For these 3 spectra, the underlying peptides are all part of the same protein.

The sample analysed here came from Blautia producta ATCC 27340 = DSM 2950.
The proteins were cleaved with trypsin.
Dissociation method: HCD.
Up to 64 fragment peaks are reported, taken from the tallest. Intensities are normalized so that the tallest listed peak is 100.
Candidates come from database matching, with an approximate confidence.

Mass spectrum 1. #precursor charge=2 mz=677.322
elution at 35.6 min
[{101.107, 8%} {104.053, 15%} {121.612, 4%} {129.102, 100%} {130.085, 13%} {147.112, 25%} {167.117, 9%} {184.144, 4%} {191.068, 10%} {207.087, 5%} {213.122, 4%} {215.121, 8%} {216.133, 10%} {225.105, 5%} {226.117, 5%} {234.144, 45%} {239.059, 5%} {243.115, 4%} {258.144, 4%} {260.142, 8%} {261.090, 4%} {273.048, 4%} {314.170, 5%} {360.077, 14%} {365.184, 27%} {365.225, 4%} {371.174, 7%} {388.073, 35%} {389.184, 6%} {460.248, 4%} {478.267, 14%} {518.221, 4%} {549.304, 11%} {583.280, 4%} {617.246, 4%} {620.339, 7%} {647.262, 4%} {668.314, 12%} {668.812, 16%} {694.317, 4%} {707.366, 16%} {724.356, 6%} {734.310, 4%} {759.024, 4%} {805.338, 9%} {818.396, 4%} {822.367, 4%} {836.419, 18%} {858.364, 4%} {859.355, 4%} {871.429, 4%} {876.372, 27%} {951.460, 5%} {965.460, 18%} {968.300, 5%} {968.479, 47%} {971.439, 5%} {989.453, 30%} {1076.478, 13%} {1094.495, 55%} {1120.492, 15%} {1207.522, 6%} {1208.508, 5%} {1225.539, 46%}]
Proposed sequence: KMEEESAALMSK [99%]
Peaks accounted for: 101.107: a1; 104.053: Imm-M; 129.102: y1-H2O; 130.085: y1-NH3; 147.112: y1; 216.133: y2-H2O; 234.144: y2; 243.115: b2-NH3; 260.142: b2; 261.090: internal ME; 365.184: y3; 371.174: b3-H2O; 389.184: b3; 478.267: y4; 518.221: b4; 549.304: y5; 620.339: y6; 647.262: b5; 668.314: precursor-H2O++; 668.812: precursor-NH3++; 707.366: y7; 734.310: b6; 805.338: b7; 818.396: y8-H2O; 836.419: y8; 858.364: b8-H2O; 859.355: b8-NH3; 876.372: b8; 965.460: y9; 971.439: b9-H2O; 989.453: b9; 1076.478: y10-H2O; 1094.495: y10; 1120.492: b10; 1207.522: b11; 1208.508: y11-NH3; 1225.539: y11

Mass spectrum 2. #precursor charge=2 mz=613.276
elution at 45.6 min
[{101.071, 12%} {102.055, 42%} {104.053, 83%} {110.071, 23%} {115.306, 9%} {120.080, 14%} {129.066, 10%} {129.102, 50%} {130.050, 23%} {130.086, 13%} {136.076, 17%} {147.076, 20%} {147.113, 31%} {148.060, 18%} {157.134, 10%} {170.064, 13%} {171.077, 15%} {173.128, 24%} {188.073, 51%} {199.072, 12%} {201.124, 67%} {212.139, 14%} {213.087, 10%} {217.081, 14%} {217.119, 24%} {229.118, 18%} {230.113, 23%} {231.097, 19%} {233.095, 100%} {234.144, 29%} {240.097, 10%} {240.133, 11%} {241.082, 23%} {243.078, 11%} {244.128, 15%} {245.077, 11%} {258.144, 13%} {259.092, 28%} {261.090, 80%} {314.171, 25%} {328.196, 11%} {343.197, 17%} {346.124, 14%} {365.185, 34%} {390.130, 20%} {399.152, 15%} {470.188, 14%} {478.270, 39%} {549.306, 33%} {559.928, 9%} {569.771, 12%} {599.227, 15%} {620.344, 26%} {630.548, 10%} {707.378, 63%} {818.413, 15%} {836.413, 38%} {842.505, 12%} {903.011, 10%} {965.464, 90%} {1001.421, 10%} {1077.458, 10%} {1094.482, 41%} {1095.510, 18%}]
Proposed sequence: MEEESAALMSK [99%]
Peaks accounted for: 102.055: Imm-E; 104.053: Imm-M; 129.102: y1-H2O; 130.086: y1-NH3; 147.113: y1; 199.072: internal ES-H2O; 217.081: internal ES; 217.119: y2-NH3; 230.113: internal SAA; 231.097: internal EE-CO; 233.095: a2; 234.144: y2; 241.082: internal EE-H2O; 243.078: b2-H2O; 259.092: internal EE; 261.090: b2; 343.197: internal SAAL; 346.124: internal EES; 365.185: y3; 390.130: b3; 478.270: y4; 549.306: y5; 620.344: y6; 707.378: y7; 818.413: y8-H2O; 836.413: y8; 965.464: y9

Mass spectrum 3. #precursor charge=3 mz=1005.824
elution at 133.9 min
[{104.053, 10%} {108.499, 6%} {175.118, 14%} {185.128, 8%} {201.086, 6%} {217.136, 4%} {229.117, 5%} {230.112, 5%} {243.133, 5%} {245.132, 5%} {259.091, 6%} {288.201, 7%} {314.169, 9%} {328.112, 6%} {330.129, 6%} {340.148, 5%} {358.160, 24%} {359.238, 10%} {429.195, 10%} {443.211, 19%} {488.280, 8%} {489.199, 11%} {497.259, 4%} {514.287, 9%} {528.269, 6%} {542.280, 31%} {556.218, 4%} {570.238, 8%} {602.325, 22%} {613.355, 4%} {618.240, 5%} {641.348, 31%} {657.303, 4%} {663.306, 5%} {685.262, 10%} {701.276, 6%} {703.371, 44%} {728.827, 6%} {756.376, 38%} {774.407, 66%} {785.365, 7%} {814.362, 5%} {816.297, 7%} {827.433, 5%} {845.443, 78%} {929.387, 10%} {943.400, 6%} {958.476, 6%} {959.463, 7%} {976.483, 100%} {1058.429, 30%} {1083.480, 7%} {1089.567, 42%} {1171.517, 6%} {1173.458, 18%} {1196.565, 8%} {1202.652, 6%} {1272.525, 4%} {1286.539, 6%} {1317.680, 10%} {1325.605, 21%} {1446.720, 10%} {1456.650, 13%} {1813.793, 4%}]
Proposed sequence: LAEEVVDPDDIEMLEDLIMAATNEALR [99%]
Peaks accounted for: 104.053: Imm-M; 175.118: y1; 185.128: b2; 201.086: internal AE; 217.136: internal ML-CO; 229.117: internal EV; 243.133: internal IE; 245.132: internal ML; 259.091: internal EE; 288.201: y2; 314.169: b3; 328.112: internal DPD; 330.129: internal AEE; 340.148: internal EEV-H2O; 358.160: internal EEV; 359.238: y3; 429.195: internal AEEV; 443.211: b4; 488.280: y4; 489.199: internal DIEM; 514.287: a5; 542.280: b5; 570.238: internal PDDIE; 602.325: y5; 613.355: a6; 641.348: b6; 701.276: internal PDDIEM; 703.371: y6; 756.376: b7; 774.407: y7; 827.433: y8-H2O; 845.443: y8; 958.476: y9-H2O; 959.463: y9-NH3; 976.483: y9; 1083.480: b10; 1089.567: y10; 1196.565: b11; 1202.652: y11; 1317.680: y12; 1325.605: b12; 1446.720: y13; 1456.650: b13; 1813.793: b16

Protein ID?
Nucleoid-associated protein GXM18_18080 (GXM18_18080, A0ABX6JAV8).

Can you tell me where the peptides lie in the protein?
LAEEVVDPDDIEMLEDLIMAATNEALR (66-92), KMEEESAALMSK (93-104), MEEESAALMSK (94-104).

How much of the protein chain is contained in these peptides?
They cover 39 of 118 residues (33%).